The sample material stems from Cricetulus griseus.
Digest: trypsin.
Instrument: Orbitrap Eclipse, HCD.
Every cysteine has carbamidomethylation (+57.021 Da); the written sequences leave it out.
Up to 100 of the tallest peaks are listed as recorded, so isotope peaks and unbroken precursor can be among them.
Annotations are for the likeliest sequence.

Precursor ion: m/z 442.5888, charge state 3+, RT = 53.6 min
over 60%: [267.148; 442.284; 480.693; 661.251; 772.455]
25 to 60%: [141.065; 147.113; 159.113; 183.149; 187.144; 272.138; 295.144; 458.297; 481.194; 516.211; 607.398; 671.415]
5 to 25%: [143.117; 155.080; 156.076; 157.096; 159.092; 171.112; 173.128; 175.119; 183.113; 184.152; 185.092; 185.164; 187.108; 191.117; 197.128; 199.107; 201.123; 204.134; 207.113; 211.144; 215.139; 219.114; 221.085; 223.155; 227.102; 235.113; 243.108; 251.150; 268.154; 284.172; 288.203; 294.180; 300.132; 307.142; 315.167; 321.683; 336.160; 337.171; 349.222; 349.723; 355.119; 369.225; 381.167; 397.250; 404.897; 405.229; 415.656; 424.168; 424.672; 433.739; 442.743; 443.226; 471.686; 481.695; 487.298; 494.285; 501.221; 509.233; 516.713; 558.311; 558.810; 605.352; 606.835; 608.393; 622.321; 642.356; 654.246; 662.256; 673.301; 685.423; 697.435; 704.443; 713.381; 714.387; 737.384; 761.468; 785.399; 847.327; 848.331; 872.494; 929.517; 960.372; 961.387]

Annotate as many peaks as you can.
147.113 -> y(1) +K, 284.172 -> y(2) +H, 397.250 -> y(3) +L, 607.398 -> y(5) +PL, 704.443 -> y(6) +P, 761.468 -> y(7) +G, 558.311 -> y(10)^2 +PEQ, 606.835 -> y(11)^2 +P, 404.897 -> y(11)^3, 211.144 -> b(2) +LP, 622.321 -> b(6), 929.517 -> b(9) +PPL, 267.148 -> y(2)-NH3, 872.494 -> y(8)-NH3, 183.149 -> a(2), 184.152 -> a(2) 13C, 268.154 -> y(2)-NH3 13C, 405.229 -> y(11)^3 13C, 558.810 -> y(10)^2 13C

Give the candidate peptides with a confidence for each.
LPPEQGPPLLHK
Confidence in the match: secure, 99%
Other candidates: none
Another precursor seems to contribute: ISNIPTIK (2+), giving 201.123 -> b(2), 315.167 -> b(3), 458.297 -> y(4), 685.423 -> y(6), 772.455 -> y(7)